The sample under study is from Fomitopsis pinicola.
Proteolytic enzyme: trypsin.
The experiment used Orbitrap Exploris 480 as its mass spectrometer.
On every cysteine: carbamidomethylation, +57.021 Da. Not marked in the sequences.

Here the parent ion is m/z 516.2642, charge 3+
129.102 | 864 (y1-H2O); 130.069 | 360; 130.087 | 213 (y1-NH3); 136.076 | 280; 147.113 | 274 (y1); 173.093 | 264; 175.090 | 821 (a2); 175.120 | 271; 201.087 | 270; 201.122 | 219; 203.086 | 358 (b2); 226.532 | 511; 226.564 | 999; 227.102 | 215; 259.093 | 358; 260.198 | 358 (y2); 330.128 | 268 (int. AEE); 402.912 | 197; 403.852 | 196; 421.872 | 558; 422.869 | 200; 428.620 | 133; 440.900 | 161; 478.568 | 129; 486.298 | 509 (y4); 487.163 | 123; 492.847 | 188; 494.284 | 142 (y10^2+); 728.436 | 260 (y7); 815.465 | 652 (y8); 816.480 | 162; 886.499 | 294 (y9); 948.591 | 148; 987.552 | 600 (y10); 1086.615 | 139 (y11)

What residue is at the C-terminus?
Lysine, written K.

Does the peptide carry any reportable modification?
No.

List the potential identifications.
MAEEVTASGGKPELK
Confidence: very high